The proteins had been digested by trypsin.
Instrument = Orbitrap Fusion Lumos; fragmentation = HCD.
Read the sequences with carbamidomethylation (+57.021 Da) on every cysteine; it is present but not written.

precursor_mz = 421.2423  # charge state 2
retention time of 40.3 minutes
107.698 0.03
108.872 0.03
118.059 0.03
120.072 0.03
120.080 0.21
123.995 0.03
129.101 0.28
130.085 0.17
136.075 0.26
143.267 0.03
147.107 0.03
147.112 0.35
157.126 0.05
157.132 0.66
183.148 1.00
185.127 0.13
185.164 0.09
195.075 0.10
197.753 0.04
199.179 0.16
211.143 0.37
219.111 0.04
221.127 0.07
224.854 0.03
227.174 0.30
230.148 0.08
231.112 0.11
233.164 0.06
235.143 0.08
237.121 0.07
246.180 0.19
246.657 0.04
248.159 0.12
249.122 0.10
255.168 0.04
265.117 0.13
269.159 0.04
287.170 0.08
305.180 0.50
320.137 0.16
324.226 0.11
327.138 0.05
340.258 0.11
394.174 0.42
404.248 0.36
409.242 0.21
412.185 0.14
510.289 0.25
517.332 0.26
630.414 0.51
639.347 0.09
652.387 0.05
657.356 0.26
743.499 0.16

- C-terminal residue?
  Lysine (K).

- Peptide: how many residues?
  The peptide has 7 residues.

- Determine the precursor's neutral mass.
  The value is 840.470 Da, the product of (m/z − 1.00728) and 2.

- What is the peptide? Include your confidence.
  1. ALFTYVK | 95%

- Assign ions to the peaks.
  y1 at 147.11; y2 at 246.18; y3 at 409.24; y4 at 510.29; y5 at 657.36; b2 at 185.13; y1-H2O at 129.10; y1-NH3 at 130.09; y5-H2O at 639.35; a2 at 157.13; int. FTY-H2O at 394.17; int. FTY at 412.19; imm(F) at 120.08; imm(Y) at 136.08

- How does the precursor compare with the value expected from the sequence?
  Taking 421.2445 as the calculated m/z, the error equals -5.3 ppm.

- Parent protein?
  Cilia- and flagella-associated protein 69 (Cfap69, Q8BH53), residues 396 to 402.